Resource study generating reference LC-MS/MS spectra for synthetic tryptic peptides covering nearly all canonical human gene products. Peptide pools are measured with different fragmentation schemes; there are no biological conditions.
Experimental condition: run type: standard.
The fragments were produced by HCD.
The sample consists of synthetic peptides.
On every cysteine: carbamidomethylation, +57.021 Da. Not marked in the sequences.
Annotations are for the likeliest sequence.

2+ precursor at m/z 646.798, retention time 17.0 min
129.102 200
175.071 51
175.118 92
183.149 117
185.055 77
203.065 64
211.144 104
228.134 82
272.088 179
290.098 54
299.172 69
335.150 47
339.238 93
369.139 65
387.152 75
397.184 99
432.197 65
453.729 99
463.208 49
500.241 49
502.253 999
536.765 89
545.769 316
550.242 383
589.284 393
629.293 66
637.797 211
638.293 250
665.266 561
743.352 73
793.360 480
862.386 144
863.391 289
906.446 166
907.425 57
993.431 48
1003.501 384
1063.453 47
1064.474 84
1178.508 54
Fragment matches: 502.253 y9++; 665.266 y6; 793.360 y7; 589.284 y11++; 1003.501 y9; 550.242 y5; 545.769 y10++; 638.293 precursor-NH3++; 637.797 precursor-H2O++; 272.088 b3-H2O; 906.446 y8; 183.149 int(PL-CO); 211.144 int(PL); 397.184 y7++; 453.729 y8++; 339.238 int(PLK); 175.118 y1; 536.765 y10-H2O++; 185.055 b2-H2O; 387.152 b4; 743.352 b7; 369.139 b4-H2O; 203.065 b2; 290.098 b3; 175.071 a2; 463.208 y4; 500.241 b5; 335.150 y2
Peptide: DSSPLKDSGACR (very high, 99%)
Modifications: only the fixed ones
Formula: C50H85N17O21S
Cleavages seen: 10 of 11
Measured neutral mass: 1291.581 Da